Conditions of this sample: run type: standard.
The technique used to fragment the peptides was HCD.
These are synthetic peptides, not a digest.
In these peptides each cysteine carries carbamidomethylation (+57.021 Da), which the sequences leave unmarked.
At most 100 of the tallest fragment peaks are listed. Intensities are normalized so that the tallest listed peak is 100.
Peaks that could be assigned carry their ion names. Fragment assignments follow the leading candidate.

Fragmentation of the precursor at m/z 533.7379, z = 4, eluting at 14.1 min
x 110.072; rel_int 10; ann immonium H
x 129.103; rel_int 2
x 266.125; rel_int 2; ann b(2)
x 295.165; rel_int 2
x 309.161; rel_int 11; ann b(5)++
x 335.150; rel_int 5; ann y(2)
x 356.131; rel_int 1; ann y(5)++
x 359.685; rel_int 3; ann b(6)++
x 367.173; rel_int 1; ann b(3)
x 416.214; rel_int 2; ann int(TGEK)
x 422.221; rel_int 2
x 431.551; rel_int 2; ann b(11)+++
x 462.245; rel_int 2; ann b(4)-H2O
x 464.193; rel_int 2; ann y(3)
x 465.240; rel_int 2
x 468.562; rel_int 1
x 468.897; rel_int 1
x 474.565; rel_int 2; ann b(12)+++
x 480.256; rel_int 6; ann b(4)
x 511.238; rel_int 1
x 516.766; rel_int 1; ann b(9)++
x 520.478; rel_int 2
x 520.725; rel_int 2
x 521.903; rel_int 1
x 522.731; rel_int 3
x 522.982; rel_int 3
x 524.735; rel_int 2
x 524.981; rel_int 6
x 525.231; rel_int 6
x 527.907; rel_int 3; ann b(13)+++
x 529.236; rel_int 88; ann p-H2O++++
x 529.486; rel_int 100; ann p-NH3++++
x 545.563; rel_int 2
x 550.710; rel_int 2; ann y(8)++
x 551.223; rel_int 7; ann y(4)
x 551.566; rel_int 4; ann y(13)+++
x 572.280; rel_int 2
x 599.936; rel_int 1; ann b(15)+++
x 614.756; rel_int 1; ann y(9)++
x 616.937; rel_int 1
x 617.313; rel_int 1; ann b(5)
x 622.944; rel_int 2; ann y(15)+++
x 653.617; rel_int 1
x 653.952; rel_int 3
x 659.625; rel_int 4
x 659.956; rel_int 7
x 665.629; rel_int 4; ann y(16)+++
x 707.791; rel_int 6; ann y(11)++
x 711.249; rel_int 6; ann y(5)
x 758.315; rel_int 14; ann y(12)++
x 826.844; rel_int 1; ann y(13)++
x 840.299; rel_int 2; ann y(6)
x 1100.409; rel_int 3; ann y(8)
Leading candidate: HQTIHTGEKPYECSECR (firm)
Molecular formula: C87H134N28O31S2; Theoretical neutral mass: 2130.9211 Da; Error: +0.6 ppm; Matched intensity: 84%; Bonds covered: 13 of 16; Measured neutral mass: 2130.922 Da; Order not shown by the fragments: G7-E8, P10-Y11, C16-R17